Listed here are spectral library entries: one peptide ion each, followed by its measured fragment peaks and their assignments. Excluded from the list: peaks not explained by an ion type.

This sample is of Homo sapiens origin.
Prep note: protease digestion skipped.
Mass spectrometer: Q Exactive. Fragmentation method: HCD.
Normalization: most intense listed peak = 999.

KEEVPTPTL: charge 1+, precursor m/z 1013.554
528.304 | 999 [y5]
330.202 | 618 [y3]
486.256 | 617 [b4]
684.357 | 455 [b6]
84.081 | 405 [Imm-K-NH3]
995.550 | 302 [parent-H2O]
86.097 | 255 [Imm-L/I]
72.081 | 174 [Imm-V]
258.147 | 163 [b2]
70.066 | 154 [Imm-P]
468.250 | 130 [b4-H2O]
996.537 | 124 [parent-NH3]
666.352 | 117 [b6-H2O]
458.263 | 102 [a4]
387.192 | 101 [b3]
Confidence: 0.99

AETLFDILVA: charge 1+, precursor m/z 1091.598
790.396 | 999 [b7]
677.313 | 784 [b6]
772.386 | 688 [b7-H2O]
659.300 | 549 [b6-H2O]
477.235 | 470 [int(TLFD)]
376.187 | 454 [int(LFD)]
903.483 | 454 [b8]
415.218 | 449 [b4]
885.473 | 409 [b8-H2O]
302.134 | 383 [b3]
489.272 | 300 [int(LFDI)]
86.097 | 281 [Imm-L/I]
762.403 | 276 [a7]
342.203 | 223 [int(DIL)]
562.281 | 206 [b5]
120.081 | 180 [Imm-F]
1002.554 | 144 [b9]
201.087 | 143 [b2]
534.292 | 136 [a5]
544.273 | 130 [b5-H2O]
Confidence: 0.99

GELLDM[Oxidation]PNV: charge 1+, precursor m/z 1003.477
329.182 | 999 [y3]
939.479 | 538 [parent-CH4SO]
675.301 | 511 [b6]
476.219 | 342 [y4]
611.302 | 308 [b6-CH4SO]
86.097 | 271 [Imm-L/I]
300.156 | 261 [b3]
70.066 | 180 [Imm-P]
647.306 | 176 [a6]
510.255 | 149 [b5-H2O]
376.152 | 130 [int(LDM[Oxidation])]
528.262 | 111 [b5]
72.082 | 106 [Imm-V]
817.403 | 104 [y7]
412.219 | 102 [y4-CH4SO]
489.240 | 84 [int(LLDM[Oxidation])]
704.333 | 81 [y6]
Confidence: 0.99